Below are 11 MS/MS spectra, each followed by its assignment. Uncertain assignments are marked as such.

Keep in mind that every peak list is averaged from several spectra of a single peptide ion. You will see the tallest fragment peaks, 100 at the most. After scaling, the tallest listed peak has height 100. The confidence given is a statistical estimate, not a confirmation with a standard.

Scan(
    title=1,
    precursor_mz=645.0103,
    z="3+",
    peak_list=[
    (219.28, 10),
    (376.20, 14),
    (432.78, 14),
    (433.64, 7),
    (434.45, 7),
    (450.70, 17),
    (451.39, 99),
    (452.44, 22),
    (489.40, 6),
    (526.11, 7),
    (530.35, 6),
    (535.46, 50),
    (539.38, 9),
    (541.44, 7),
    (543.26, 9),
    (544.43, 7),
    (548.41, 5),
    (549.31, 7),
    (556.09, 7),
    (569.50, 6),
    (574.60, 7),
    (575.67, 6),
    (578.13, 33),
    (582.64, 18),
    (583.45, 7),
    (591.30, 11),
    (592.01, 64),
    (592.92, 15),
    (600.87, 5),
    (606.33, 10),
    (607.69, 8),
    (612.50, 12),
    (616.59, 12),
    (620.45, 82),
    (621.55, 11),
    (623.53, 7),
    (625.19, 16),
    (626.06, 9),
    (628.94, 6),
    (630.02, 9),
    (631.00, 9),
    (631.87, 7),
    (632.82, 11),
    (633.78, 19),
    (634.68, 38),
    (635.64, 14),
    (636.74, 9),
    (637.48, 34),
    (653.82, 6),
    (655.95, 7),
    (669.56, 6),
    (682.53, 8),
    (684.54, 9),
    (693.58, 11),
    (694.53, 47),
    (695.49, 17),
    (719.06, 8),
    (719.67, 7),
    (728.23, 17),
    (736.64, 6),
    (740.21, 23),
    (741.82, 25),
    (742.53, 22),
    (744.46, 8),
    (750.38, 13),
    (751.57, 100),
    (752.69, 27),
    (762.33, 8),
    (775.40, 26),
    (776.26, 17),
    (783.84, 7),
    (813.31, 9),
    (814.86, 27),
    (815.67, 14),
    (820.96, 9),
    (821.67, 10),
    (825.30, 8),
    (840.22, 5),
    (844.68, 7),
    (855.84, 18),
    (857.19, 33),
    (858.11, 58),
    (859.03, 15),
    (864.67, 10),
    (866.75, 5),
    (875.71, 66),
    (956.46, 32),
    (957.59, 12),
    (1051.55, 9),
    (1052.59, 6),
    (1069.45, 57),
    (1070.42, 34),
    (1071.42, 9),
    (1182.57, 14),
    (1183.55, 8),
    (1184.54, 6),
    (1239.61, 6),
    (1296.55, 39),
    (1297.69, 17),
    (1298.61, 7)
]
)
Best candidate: [iTRAQ8plex]-EDYEDIIGGWK[iTRAQ8plex] (99%)
Intensity explained: 46%
Backbone bonds with an ion: 8 of 10
Taxon: Arabidopsis thaliana
Peak labels: [(432.78, "y5^2"), (451.39, "y1"), (452.44, "y1 iso1"), (489.40, "y6^2"), (535.46, "b6^2"), (549.31, "b2"), (592.01, "b7^2"), (620.45, "b8^2"), (637.48, "y2"), (694.53, "y3"), (695.49, "y3 iso1"), (750.38, "y10^2"), (751.57, "y4"), (752.69, "y4 iso1"), (864.67, "y5"), (956.46, "b5"), (957.59, "b5 iso1"), (1051.55, "b6-H2O"), (1052.59, "b6-H2O iso1"), (1069.45, "b6"), (1070.42, "b6 iso1"), (1182.57, "b7"), (1183.55, "b7 iso1"), (1239.61, "b8"), (1296.55, "b9"), (1297.69, "b9 iso1")]

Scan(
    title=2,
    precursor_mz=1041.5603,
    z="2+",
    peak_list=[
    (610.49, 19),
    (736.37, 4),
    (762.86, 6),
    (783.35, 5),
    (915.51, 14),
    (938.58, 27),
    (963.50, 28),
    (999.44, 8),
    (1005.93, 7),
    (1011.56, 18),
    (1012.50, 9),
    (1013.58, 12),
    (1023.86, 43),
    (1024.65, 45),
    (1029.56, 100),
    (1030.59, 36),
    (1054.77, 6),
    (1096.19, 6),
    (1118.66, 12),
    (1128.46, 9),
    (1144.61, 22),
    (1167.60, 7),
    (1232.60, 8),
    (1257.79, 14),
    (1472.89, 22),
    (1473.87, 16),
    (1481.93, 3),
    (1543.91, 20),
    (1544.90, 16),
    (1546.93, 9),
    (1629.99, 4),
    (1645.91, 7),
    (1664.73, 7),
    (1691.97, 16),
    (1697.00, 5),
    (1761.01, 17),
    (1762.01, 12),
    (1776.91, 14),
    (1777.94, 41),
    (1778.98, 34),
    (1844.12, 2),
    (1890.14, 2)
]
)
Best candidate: [iTRAQ8plex]-SFATNLDNATNELVIR (90%)
Intensity explained: 61%
Backbone bonds with an ion: 6 of 15
Taxon: Arabidopsis thaliana
Peak labels: [(610.49, "b3"), (915.51, "y8"), (938.58, "b6"), (1011.56, "y9-H2O"), (1012.50, "y9-H2O iso1"), (1029.56, "y9"), (1030.59, "y9 iso1"), (1144.61, "y10"), (1167.60, "b8"), (1257.79, "y11"), (1472.89, "y13"), (1473.87, "y13 iso1"), (1543.91, "y14"), (1544.90, "y14 iso1"), (1776.91, "b14-H2O"), (1777.94, "b14-NH3"), (1778.98, "b14-NH3 iso1"), (1890.14, "b15-H2O")]

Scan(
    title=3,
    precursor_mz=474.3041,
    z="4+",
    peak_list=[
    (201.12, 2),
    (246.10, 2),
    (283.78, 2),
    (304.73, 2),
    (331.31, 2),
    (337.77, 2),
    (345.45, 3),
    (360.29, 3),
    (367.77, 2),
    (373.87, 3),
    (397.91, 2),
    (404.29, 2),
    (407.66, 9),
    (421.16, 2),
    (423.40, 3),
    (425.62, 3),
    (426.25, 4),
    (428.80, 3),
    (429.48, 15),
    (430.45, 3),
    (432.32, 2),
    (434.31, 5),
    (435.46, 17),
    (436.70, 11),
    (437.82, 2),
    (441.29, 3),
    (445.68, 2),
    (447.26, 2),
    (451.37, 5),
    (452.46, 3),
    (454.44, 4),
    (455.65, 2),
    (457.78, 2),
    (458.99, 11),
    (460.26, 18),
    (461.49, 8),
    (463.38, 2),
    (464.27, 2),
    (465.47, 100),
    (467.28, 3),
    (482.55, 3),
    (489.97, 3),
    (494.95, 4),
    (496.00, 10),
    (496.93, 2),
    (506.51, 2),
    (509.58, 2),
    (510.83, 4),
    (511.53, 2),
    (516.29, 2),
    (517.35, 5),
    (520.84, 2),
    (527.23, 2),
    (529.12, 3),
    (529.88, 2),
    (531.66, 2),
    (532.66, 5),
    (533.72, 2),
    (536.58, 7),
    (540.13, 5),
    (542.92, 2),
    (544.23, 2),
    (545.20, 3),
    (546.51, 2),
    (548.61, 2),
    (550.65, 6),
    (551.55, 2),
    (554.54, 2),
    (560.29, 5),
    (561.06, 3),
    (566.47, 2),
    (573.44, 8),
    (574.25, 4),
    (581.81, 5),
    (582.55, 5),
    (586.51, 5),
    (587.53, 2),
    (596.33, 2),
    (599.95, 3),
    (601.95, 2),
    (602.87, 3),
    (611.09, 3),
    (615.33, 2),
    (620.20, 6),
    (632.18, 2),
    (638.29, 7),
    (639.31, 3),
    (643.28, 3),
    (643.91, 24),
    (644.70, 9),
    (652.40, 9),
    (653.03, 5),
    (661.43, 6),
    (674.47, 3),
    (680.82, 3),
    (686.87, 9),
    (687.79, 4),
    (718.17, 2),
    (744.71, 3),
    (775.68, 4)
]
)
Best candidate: [iTRAQ8plex]-K[iTRAQ8plex]LLGVTTLDVAR (99%)
Intensity explained: 7%
Backbone bonds with an ion: 3 of 11
Taxon: Arabidopsis thaliana
Peak labels: [(460.26, "y4"), (573.44, "y5"), (652.40, "b7-H2O^2"), (674.47, "y6")]

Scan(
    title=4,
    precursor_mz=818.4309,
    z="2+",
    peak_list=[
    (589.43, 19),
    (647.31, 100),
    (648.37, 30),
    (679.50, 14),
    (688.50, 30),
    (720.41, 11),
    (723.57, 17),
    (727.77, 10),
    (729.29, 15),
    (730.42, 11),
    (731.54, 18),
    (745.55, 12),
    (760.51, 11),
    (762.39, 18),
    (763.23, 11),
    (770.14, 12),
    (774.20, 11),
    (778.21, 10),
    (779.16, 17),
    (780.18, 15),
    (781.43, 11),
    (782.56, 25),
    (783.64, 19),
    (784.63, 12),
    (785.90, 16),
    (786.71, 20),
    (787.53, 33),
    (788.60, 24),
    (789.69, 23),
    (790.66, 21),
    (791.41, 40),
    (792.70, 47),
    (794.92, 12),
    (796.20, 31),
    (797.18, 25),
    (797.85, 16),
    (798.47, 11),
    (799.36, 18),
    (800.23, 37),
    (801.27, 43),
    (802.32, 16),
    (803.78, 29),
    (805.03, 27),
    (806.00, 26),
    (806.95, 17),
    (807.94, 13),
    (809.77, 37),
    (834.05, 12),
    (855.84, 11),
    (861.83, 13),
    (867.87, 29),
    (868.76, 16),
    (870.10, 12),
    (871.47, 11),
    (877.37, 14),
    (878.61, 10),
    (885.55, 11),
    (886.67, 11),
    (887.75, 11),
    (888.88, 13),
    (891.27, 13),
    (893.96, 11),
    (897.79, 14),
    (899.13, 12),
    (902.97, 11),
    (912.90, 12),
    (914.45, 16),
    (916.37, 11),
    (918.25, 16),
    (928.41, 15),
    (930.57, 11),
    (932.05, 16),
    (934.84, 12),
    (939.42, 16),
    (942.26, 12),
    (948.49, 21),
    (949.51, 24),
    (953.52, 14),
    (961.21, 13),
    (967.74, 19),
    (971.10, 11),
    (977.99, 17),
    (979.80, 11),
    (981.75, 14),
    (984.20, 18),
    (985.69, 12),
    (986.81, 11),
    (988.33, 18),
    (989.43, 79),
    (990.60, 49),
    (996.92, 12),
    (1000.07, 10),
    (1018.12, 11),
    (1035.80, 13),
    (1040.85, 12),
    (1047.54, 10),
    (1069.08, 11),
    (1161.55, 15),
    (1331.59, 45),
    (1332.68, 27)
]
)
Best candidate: [iTRAQ8plex]-GLNVWDSFTHR (90%)
Intensity explained: 22%
Backbone bonds with an ion: 5 of 10
Taxon: Arabidopsis thaliana
Peak labels: [(589.43, "b3"), (647.31, "y5"), (648.37, "y5 iso1"), (688.50, "b4"), (762.39, "y6"), (763.23, "y6 iso1"), (809.77, "precursor-H2O^2"), (948.49, "y7"), (989.43, "b6"), (990.60, "b6 iso1"), (1047.54, "y8"), (1161.55, "y9")]

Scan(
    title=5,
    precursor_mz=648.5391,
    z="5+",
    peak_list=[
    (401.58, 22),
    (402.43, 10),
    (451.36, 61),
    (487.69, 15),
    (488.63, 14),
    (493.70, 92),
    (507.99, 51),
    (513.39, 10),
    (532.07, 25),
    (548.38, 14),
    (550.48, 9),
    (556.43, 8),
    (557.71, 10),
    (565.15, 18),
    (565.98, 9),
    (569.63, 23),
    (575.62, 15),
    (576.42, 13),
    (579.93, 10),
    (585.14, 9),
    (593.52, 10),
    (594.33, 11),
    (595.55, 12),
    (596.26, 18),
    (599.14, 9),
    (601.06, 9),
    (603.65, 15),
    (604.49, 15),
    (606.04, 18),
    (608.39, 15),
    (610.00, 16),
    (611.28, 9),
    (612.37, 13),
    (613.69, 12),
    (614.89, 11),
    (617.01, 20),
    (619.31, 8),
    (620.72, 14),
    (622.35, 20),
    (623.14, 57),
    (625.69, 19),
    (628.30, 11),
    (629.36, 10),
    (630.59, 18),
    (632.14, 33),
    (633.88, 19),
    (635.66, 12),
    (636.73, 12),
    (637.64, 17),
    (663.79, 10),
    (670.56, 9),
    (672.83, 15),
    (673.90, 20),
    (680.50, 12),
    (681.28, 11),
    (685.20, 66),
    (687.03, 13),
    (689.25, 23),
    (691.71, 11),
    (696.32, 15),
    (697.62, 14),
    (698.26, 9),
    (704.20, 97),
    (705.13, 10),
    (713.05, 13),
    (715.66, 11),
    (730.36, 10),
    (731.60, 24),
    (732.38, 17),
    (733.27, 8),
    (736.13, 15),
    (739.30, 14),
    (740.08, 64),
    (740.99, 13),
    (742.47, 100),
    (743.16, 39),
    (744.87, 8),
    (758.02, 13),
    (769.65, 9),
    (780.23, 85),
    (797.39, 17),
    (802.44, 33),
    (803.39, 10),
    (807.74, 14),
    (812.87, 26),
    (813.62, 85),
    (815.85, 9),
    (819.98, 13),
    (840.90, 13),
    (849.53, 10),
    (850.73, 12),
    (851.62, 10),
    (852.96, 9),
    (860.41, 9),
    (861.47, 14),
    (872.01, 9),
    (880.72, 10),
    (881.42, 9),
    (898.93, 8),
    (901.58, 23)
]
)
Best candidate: [iTRAQ8plex]-TIGLIVLDGWGESDPDQYNC[Carbamidomethyl]IHK[iTRAQ8plex] (99%)
Intensity explained: 30%
Backbone bonds with an ion: 9 of 22
Taxon: Arabidopsis thaliana
Peak labels: [(451.36, "y1"), (623.14, "y13^3"), (685.20, "y14^3"), (704.20, "y15^3"), (740.08, "y9^2"), (742.47, "y16^3"), (780.23, "b12^2 or y17^3"), (802.44, "b5"), (803.39, "b5 iso1"), (861.47, "y4"), (901.58, "b6")]

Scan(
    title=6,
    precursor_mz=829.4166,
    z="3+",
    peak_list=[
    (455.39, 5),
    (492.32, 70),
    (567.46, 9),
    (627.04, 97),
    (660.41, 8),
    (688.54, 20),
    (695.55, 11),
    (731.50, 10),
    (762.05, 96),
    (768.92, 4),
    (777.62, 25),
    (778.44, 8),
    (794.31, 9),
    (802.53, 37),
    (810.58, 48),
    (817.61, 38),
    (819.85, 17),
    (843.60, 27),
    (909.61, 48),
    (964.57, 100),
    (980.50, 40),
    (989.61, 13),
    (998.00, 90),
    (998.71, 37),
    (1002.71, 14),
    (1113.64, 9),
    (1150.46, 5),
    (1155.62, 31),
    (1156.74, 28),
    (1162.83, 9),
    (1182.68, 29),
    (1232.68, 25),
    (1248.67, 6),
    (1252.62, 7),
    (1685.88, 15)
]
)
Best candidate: [iTRAQ8plex]-DGYAVVASDGPGEYPVITESR (90%)
Intensity explained: 57%
Backbone bonds with an ion: 8 of 20
Taxon: Arabidopsis thaliana
Peak labels: [(455.39, "b6^2"), (492.32, "y4"), (688.54, "b12-H2O^2"), (762.05, "b13^2"), (810.58, "b5"), (843.60, "b14^2"), (909.61, "b6"), (964.57, "y8"), (980.50, "b7"), (998.00, "b17^2"), (1150.46, "y10"), (1182.68, "b9"), (1685.88, "b14")]

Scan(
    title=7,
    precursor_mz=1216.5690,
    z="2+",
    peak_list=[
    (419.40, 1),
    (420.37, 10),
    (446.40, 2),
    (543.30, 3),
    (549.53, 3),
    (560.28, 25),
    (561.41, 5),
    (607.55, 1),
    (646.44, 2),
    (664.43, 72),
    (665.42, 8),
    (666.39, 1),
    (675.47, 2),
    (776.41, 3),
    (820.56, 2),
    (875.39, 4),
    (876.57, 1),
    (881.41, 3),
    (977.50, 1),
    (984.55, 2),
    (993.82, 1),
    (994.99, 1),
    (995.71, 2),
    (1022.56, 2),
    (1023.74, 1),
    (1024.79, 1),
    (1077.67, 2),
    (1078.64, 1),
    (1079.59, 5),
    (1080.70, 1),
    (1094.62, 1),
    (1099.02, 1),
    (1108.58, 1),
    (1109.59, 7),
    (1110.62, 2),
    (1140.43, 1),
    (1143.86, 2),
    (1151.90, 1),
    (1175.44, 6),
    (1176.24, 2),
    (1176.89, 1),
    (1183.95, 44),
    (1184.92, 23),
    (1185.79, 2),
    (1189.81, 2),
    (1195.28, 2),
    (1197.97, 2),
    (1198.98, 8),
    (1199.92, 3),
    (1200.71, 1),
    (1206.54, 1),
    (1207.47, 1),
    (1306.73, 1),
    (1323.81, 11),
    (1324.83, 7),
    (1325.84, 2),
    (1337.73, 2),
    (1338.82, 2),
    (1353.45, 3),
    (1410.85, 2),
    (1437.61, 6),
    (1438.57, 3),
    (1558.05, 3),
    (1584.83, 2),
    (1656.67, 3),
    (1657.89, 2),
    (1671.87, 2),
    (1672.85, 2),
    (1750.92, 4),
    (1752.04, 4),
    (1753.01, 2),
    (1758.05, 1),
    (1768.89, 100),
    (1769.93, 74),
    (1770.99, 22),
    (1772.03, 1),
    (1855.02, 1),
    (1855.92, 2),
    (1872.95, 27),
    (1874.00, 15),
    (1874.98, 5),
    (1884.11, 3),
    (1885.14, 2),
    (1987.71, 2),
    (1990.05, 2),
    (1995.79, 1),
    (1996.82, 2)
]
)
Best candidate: [iTRAQ8plex]-DEDPSFNPFGFVTDNPSSR (99%)
Intensity explained: 69%
Backbone bonds with an ion: 11 of 18
Peak labels: [(420.37, "b1"), (446.40, "y4"), (543.30, "y5-NH3"), (549.53, "b2"), (560.28, "y5"), (561.41, "y5 iso1"), (664.43, "b3"), (665.42, "b3 iso1"), (776.41, "y7"), (820.56, "a5"), (875.39, "y8"), (876.57, "y8 iso1"), (995.71, "b6"), (1022.56, "y9"), (1023.74, "y9 iso1"), (1079.59, "y10"), (1080.70, "y10 iso1"), (1109.59, "b7"), (1110.62, "b7 iso1"), (1323.81, "y12"), (1324.83, "y12 iso1"), (1437.61, "y13"), (1438.57, "y13 iso1"), (1656.67, "b12"), (1750.92, "y16-H2O"), (1752.04, "y16-NH3"), (1753.01, "y16-NH3 iso1"), (1768.89, "y16"), (1769.93, "y16 iso1"), (1872.95, "b14"), (1874.00, "b14 iso1"), (1884.11, "y17"), (1885.14, "y17 iso1")]

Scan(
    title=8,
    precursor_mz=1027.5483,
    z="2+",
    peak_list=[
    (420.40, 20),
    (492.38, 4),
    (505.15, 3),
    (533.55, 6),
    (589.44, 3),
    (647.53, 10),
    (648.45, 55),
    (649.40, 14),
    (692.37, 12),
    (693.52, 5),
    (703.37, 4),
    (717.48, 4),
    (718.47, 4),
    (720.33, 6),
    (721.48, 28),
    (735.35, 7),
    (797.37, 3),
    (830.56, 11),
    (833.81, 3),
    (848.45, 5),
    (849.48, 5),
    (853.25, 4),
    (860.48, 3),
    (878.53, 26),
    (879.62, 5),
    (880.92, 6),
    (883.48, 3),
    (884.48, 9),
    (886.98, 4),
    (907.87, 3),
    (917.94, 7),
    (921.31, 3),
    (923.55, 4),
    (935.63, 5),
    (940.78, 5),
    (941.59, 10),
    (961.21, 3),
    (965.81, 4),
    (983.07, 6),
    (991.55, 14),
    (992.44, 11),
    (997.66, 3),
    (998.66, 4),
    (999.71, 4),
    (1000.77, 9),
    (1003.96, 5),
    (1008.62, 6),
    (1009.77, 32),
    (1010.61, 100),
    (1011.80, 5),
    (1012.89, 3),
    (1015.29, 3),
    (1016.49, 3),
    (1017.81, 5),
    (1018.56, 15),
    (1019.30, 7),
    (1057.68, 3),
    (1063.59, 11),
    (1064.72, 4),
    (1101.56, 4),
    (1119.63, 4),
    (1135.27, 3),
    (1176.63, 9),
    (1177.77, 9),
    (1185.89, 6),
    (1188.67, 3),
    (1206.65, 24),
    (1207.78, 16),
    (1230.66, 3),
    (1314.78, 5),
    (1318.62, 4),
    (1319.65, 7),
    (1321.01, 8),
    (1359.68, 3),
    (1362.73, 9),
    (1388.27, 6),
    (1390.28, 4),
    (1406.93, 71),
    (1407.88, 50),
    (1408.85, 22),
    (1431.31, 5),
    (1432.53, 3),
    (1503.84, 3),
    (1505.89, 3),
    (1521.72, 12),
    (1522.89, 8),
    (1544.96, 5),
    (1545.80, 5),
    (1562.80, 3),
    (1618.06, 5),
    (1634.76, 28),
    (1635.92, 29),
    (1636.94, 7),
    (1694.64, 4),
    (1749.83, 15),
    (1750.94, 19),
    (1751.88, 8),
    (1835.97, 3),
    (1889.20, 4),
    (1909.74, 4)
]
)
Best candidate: [iTRAQ8plex]-DLDSISQLWSLMVSR (99%)
Intensity explained: 51%
Backbone bonds with an ion: 10 of 14
Peak labels: [(420.40, "b1"), (492.38, "y4"), (648.45, "b3"), (649.40, "b3 iso1"), (692.37, "y6"), (693.52, "y6 iso1"), (717.48, "b4-H2O"), (735.35, "b4"), (830.56, "b5-H2O"), (848.45, "b5"), (860.48, "y7-H2O"), (878.53, "y7"), (879.62, "y7 iso1"), (935.63, "b6"), (991.55, "y8"), (992.44, "y8 iso1"), (1018.56, "precursor-H2O^2"), (1063.59, "b7"), (1064.72, "b7 iso1"), (1101.56, "y9-H2O"), (1119.63, "y9"), (1176.63, "b8"), (1188.67, "y10-H2O"), (1206.65, "y10"), (1207.78, "y10 iso1"), (1319.65, "y11"), (1362.73, "b9"), (1406.93, "y12"), (1407.88, "y12 iso1"), (1503.84, "y13-H2O"), (1521.72, "y13"), (1522.89, "y13 iso1"), (1544.96, "b11-H2O"), (1562.80, "b11"), (1634.76, "y14"), (1635.92, "y14 iso1")]

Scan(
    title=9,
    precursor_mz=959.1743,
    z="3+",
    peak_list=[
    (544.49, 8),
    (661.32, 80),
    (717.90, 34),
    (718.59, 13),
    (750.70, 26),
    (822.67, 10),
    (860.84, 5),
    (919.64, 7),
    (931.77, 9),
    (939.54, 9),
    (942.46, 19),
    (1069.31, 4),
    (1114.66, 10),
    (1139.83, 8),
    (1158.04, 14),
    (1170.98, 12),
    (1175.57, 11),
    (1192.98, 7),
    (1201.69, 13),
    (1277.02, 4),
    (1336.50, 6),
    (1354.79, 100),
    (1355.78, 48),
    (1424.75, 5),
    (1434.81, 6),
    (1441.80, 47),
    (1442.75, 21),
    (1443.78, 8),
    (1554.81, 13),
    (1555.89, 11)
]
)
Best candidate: [iTRAQ8plex]-QELFFSHQLSPGSYFFLPLGTR (60%); else none of these (40%)
Peak labels: [(661.32, "b8^2"), (717.90, "b9^2"), (822.67, "b4"), (1158.04, "y20^2 or b17-H2O^2"), (1175.57, "b7-H2O"), (1354.79, "y12"), (1355.78, "y12 iso1"), (1424.75, "y13-NH3"), (1434.81, "b9"), (1441.80, "y13"), (1442.75, "y13 iso1"), (1554.81, "y14"), (1555.89, "y14 iso1")]

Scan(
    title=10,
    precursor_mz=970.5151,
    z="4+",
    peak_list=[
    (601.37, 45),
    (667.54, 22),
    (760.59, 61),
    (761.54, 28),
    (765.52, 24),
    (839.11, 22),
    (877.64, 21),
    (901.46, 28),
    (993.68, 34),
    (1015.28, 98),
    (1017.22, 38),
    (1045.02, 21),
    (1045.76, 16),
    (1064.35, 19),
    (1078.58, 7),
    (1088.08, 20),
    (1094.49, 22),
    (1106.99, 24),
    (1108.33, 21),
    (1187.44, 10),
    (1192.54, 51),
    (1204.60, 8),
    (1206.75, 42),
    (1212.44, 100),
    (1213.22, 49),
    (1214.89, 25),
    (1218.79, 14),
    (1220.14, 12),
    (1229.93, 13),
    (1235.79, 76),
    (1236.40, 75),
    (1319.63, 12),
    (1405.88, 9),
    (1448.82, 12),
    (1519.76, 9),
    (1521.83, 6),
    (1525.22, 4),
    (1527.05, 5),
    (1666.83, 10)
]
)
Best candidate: [iTRAQ8plex]-LELAQFAELEAFSQFSSDLDK[iTRAQ8plex]ATQNQLAR (90%)
Intensity explained: 37%
Backbone bonds with an ion: 11 of 28
Taxon: Arabidopsis thaliana
Peak labels: [(601.37, "y5"), (667.54, "y9^2"), (760.59, "b11^2"), (839.11, "y12^2"), (877.64, "b13^2"), (901.46, "y8"), (1015.28, "b15^2"), (1106.99, "y17^2"), (1206.75, "b8"), (1319.63, "b9"), (1448.82, "y10 or b10"), (1519.76, "b11"), (1525.22, "b22^2"), (1666.83, "b12 or y27^2")]

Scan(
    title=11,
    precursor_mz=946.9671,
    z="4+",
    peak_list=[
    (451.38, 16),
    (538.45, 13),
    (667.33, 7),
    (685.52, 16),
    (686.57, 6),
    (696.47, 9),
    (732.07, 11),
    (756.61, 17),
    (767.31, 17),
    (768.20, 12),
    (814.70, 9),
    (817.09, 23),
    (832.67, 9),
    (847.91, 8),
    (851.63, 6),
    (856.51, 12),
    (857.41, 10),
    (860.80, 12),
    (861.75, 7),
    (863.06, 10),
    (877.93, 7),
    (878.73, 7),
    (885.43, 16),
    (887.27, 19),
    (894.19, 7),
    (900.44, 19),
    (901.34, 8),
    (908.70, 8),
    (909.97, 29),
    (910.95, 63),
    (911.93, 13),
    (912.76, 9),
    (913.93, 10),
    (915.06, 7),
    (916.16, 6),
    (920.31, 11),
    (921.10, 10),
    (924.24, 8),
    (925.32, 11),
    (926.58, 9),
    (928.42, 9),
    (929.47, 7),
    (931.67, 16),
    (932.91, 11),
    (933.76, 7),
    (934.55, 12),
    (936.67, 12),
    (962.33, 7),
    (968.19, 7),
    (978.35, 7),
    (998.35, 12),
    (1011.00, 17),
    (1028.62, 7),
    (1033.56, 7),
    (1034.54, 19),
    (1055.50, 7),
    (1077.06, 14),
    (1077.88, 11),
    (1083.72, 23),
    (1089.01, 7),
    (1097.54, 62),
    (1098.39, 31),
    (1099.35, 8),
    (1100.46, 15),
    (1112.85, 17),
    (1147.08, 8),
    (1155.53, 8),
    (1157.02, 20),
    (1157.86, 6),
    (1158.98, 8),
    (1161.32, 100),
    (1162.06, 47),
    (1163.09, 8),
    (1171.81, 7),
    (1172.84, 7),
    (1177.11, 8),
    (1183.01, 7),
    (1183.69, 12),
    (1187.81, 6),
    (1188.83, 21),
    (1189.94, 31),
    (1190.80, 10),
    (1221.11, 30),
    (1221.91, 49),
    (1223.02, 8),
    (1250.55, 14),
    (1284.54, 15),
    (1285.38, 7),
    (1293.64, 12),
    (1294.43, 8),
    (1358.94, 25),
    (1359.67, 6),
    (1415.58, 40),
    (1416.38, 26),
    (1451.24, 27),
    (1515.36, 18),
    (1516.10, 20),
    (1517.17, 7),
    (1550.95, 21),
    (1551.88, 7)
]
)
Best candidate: [iTRAQ8plex]-EVEDSELADVAAVSAGNNHEVGSMIAEAM[Oxidation]SK[iTRAQ8plex] (99%)
Intensity explained: 22%
Backbone bonds with an ion: 14 of 30
Taxon: Arabidopsis thaliana
Peak labels: [(451.38, "y1"), (538.45, "y2"), (667.33, "y3-H2O"), (685.52, "y3"), (686.57, "y3 iso1"), (756.61, "y4"), (885.43, "y5"), (931.67, "y25^3"), (998.35, "y16^2"), (1033.56, "y17^2"), (1077.06, "y18^2"), (1162.06, "y20^2"), (1171.81, "b20^2"), (1183.69, "y8-NH3"), (1221.11, "b21^2"), (1358.94, "b24^2"), (1415.58, "b25^2"), (1515.36, "b27^2"), (1550.95, "b28^2")]

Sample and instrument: The sample material stems from Arabidopsis thaliana. The experiment used CID for fragmentation. Fragment tolerance: 0.5 m/z.